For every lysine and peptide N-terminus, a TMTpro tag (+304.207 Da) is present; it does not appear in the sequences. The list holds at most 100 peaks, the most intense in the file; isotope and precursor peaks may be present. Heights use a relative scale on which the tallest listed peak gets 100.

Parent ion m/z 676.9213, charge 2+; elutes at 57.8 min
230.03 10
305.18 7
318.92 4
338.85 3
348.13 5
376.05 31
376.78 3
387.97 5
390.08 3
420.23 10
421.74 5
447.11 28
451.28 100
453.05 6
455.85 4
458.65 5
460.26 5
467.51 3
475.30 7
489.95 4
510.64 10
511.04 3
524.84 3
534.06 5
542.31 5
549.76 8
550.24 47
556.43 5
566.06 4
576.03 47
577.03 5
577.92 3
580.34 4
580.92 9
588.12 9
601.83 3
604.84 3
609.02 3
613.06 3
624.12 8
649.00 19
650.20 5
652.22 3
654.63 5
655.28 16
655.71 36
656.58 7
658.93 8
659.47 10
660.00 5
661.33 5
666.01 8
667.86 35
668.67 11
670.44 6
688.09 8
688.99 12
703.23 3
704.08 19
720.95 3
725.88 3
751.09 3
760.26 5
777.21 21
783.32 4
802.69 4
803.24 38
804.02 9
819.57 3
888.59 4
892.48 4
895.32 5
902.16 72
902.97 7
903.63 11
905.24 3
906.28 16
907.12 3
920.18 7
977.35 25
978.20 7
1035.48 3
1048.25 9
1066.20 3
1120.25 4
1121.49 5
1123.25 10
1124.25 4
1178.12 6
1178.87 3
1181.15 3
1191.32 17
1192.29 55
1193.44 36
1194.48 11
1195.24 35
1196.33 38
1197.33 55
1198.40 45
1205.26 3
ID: AAEQVVK (0.99)
PTMs: only the fixed ones | Formula: C48[13C]14H107N11[15N]4O17 | Explained intensity: 42% | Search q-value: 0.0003
Fragment ions:
348.13	a1
376.05	b1
447.11	b2
451.28	y1
550.24	y2
576.03	b3
577.03	b3 M+1
649.00	y3
667.86	prec-H2O²⁺
704.08	b4
760.26	y4-NH3
777.21	y4
803.24	b5
902.16	b6
902.97	b6 M+1
906.28	y5
907.12	y5 M+1
977.35	y6
978.20	y6 M+1

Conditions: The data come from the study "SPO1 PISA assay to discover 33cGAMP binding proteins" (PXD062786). Taxonomy: Bacillus phage SPO1. Sample details: material: phage-infected cell lysate; extract: soluble protein after heat treatment (PISA); multiplexed conditions: buffer control, 3′3′-cGAMP 200 µM, 3′3′-cGG 200 µM; heat gradient 48–58 °C. Protease used: trypsin. How were the spectra acquired? On Orbitrap Eclipse, using CID. MS2 resolution: low (0.5 m/z tolerance).